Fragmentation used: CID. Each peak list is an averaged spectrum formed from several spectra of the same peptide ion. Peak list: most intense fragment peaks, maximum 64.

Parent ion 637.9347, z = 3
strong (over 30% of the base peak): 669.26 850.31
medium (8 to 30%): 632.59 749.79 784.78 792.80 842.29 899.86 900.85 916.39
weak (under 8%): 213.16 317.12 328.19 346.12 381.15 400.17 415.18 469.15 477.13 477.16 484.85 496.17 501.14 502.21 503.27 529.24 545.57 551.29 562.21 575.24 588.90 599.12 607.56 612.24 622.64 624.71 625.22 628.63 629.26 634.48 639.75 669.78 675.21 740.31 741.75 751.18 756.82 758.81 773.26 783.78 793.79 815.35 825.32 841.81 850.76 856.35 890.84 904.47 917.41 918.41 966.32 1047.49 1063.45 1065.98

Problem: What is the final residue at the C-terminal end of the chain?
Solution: That is arginine (R).

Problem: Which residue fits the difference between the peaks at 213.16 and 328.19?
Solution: Gap: 115.03 | Match: aspartate (D) | Residue mass: 115.03

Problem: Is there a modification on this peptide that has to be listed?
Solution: Yes. On the peptide: carbamidomethylation on C5, carbamidomethylation on C7 and carbamidomethylation on C10.

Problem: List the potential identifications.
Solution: LVDSC[Carbamidomethyl]NC[Carbamidomethyl]FTC[Carbamidomethyl]QNHTR - confident, 99%

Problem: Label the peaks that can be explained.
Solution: 850.31 (y13^2+) | 669.26 (y10^2+) | 792.80 (y12^2+) | 916.39 (y7) | 899.86 (y14^2+) | 575.24 (b5) | 841.81 (y13-17^2+) | 890.84 (y14-18^2+) | 612.24 (y9^2+) | 477.13 (int. DSC[Carbamidomethyl]N) | 213.16 (b2) | 1063.45 (y8) | 783.78 (y12-18^2+) | 815.35 (y6) | 740.31 (y11-18^2+) | 328.19 (b3)

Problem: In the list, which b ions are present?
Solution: b2, b3 and b5.